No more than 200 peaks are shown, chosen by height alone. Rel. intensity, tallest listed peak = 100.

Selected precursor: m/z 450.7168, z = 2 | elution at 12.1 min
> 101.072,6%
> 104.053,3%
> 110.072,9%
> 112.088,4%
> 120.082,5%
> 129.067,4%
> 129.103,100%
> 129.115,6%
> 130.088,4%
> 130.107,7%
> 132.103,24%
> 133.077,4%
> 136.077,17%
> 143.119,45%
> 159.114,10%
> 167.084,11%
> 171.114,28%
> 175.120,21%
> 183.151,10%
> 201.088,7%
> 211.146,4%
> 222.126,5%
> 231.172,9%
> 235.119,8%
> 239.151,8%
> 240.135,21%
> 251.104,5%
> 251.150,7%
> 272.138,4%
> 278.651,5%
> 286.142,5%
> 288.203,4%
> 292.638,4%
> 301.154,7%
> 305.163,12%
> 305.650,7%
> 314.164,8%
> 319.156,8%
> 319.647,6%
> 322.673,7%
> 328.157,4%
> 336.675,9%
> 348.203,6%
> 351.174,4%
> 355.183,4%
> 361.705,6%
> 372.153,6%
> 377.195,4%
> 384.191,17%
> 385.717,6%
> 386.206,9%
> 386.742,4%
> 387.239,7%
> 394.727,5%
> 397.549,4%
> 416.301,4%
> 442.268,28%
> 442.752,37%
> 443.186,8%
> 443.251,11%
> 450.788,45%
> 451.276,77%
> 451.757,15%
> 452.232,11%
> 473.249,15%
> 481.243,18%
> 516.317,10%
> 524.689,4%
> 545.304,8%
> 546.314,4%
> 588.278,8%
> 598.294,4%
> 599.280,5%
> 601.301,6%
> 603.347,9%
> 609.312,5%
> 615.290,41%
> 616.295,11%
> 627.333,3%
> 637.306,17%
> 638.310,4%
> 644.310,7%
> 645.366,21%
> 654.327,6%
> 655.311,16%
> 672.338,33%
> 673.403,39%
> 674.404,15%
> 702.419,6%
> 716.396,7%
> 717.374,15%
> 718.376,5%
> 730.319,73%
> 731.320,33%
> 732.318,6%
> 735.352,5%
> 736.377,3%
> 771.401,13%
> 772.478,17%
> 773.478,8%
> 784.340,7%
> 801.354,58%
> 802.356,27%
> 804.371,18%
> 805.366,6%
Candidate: VADYYNR
Reliability: fairly high, 85%
Runners-up: none close
Modified residues: none
Formula: C40H57N11O13
Monoisotopic mass: 899.4137 Da
Precursor mass error: +5.9 ppm
Cleavages seen: 4 of 6
Observed mass: 899.419 Da
Peaks accounted for:
y(1): 175.120
y(4): 615.290
y(5): 730.319
y(6): 801.354
b(2): 171.114
b(3): 286.142
y(2)-NH3: 272.138
y(6)-NH3: 784.340
a(2): 143.119
imm R-NH3: 112.088
imm R: 129.115
imm Y: 136.077
y(4) isotope: 616.295
y(5) isotope: 731.320
y(5) 2nd isotope: 732.318
y(6) isotope: 802.356

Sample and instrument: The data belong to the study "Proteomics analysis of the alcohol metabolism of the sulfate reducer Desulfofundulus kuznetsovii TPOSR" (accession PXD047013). The sample was obtained from Desulfofundulus sp. TPOSR. Sample conditions: strain: TPOSR (DSM 110707); genome: GCF_011393055.1; material: cells; treatment: methanol (20 mM) as electron donor; time: mid-exponential phase. Peptides were generated by digestion with trypsin. MS instrument: Orbitrap Exploris 480 | fragmentation: HCD.